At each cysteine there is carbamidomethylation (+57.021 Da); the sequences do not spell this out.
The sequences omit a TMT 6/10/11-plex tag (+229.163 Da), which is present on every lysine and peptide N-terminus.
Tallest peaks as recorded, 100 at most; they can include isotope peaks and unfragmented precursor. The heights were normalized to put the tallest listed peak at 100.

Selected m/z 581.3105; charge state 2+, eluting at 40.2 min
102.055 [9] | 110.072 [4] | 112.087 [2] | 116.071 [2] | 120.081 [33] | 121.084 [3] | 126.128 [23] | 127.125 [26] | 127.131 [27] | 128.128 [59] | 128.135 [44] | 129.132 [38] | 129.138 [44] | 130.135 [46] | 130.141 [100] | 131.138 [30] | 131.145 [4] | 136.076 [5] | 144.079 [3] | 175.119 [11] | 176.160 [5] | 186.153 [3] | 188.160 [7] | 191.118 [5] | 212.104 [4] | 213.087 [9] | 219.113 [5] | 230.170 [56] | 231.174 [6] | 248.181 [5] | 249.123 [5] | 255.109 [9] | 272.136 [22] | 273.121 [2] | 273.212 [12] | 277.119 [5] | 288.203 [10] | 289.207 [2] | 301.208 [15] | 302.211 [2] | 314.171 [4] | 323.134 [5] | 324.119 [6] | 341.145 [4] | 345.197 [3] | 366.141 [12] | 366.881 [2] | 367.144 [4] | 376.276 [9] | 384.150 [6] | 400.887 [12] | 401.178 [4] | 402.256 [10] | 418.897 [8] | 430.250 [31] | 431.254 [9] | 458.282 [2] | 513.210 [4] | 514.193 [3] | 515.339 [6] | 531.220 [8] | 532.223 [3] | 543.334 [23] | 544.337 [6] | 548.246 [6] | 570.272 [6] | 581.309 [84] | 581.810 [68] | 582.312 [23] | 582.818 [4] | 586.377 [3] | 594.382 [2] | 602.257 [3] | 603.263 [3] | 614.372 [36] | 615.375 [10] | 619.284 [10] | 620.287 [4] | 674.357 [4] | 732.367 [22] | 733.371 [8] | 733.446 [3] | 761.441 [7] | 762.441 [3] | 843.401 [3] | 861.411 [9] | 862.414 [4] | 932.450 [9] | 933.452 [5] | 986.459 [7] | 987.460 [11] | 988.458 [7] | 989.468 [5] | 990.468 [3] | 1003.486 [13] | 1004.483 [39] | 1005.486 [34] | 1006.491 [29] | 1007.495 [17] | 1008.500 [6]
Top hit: AEIAFED(-h2o)R
Estimated probability: 0.90
Could also be: n/a
Molecular formula: C49[13C]4H81N12[15N]O16 | Matched intensity: 76% | Protein: Filamin-C (Flnc, Q8VHX6) | Protein's organism: Mus musculus | Observed mass: 1160.606 Da | Order taken from the database: none
Assigned peaks: 175.119 = y1 +R, 272.136 = y2 +D(-h2o), 401.178 = y3 +E, 548.246 = y4 +F, 619.284 = y5 +A, 732.367 = y6 +I, 861.411 = y7 +E, 301.208 = b1 +A, 430.250 = b2 +E, 543.334 = b3 +I, 614.372 = b4 +A, 761.441 = b5 +F, 255.109 = y2-NH3, 384.150 = y3-NH3, 531.220 = y4-NH3, 602.257 = y5-NH3, 843.401 = y7-H2O, 273.212 = a1, 402.256 = a2, 515.339 = a3, 586.377 = a4, 733.446 = a5, 581.309 = p++, 191.118 = internal AF-CO, 219.113 = internal AF, 249.123 = internal FE-CO, 277.119 = internal FE, 314.171 = internal EIA, 102.055 = immonium E, 112.087 = immonium R-NH3, 120.081 = immonium F, 230.170 = tag ion, 126.128 = reporter ion, 127.125 = reporter ion, 127.131 = reporter ion, 128.128 = reporter ion, 128.135 = reporter ion, 129.132 = reporter ion, 129.138 = reporter ion, 130.135 = reporter ion, 130.141 = reporter ion, 131.138 = reporter ion, 131.145 = reporter ion, 121.084 = immonium F iso1, 231.174 = tag ion iso1, 302.211 = b1 iso1, 431.254 = b2 iso1, 532.223 = y4-NH3 iso1, 544.337 = b3 iso1, 581.810 = p++ iso1, 582.312 = p++ iso2, 582.818 = p++ iso3, 603.263 = y5-NH3 iso1, 615.375 = b4 iso1, 620.287 = y5 iso1, 733.371 = y6 iso1, 762.441 = b5 iso1, 862.414 = y7 iso1

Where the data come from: Source species: Mus musculus. The sample: strain: C57BL/6 background; material: tibialis anterior muscle; health: mixed: healthy and Duchenne muscular dystrophy models; time: 16 weeks of age; multiplexed genotypes: wild type, mdx, mdx52 (3 mice each); fraction: IEF fraction 23. Protease for the digest: trypsin. The mass spectrometer used was Q Exactive, with HCD as the fragmentation method.